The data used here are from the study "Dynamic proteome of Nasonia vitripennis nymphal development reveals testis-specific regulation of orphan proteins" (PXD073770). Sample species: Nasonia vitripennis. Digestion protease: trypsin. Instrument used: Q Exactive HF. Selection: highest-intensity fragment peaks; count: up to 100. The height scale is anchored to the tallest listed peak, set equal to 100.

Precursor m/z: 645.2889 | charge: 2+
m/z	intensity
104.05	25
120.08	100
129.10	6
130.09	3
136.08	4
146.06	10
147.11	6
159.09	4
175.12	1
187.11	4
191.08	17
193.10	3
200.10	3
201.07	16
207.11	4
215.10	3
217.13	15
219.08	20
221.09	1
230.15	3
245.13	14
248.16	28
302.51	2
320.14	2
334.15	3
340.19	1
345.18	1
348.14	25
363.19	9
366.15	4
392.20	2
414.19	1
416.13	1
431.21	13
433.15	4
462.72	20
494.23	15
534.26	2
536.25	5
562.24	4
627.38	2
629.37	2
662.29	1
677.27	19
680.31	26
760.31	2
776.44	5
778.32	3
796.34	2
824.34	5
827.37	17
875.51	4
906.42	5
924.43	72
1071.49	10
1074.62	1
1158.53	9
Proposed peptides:
  MSFPFWMDTK [high, 99%]
Modifications: none
Elemental formula: C61H84N12O15S2
Precursor mass error: +0.9 ppm
Bond coverage: 9 of 9
From protein: Uncharacterized protein (A0A7M7IX93)
Organism: Nasonia vitripennis
Residues the ladder does not order: none
Peak labels: 104.05 imm(M); 120.08 imm(F); 129.10 y1-H2O; 130.09 y1-NH3; 147.11 y1; 159.09 imm(W); 191.08 a2; 201.07 b2-H2O; 217.13 int(FP-CO); 219.08 b2; 230.15 y2-H2O; 245.13 int(FP); 248.16 y2; 334.15 int(FW); 345.18 y3-H2O; 348.14 b3-H2O; 363.19 y3; 366.15 b3; 392.20 int(FPF); 414.19 y6++; 431.21 int(PFW); 433.15 int(WMD); 462.72 y7++; 494.23 y4; 536.25 y8++; 562.24 int(PFWM); 662.29 y5-H2O; 677.27 int(PFWMD); 680.31 y5; 778.32 int(PFWMDT); 827.37 y6; 906.42 y7-H2O; 924.43 y7; 1071.49 y8; 1158.53 y9